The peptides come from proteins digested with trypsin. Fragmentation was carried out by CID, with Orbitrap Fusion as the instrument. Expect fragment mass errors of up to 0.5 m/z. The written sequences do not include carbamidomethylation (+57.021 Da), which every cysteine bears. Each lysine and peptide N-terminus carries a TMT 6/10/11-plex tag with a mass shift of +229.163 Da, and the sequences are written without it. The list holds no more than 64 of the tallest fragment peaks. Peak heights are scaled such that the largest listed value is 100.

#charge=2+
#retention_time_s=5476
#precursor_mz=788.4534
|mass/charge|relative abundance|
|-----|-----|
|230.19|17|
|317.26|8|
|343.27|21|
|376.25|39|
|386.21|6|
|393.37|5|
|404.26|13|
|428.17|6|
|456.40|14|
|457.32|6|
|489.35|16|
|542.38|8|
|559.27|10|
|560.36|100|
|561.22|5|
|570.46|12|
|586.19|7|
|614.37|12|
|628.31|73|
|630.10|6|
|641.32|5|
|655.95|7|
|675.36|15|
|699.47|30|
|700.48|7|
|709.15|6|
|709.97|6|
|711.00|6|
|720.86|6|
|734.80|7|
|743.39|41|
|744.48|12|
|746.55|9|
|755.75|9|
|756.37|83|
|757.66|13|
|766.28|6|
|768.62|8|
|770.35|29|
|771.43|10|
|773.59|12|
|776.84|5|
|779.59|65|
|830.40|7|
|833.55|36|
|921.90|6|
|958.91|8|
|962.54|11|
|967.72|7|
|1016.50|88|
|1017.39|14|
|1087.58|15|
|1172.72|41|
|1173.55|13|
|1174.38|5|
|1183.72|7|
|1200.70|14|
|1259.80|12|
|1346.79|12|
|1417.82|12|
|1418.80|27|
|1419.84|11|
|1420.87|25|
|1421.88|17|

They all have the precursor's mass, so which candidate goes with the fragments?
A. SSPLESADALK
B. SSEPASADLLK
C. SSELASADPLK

SSPLESADALK, labeled A.

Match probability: 0.99
Fragment assignments: 317.26 [b1], 376.25 [y1 or a2], 386.21 [b2-H2O], 404.26 [b2], 489.35 [y2], 542.38 [y3-H2O], 560.36 [y3], 561.22 [y3 13C], 614.37 [b4], 675.36 [y4], 743.39 [b5], 744.48 [b5 13C], 746.55 [y5], 779.59 [parent-H2O²⁺], 830.40 [b6], 833.55 [y6], 962.54 [y7], 1016.50 [b8], 1017.39 [b8 13C], 1087.58 [b9], 1172.72 [y9], 1173.55 [y9 13C], 1200.70 [b10], 1259.80 [y10]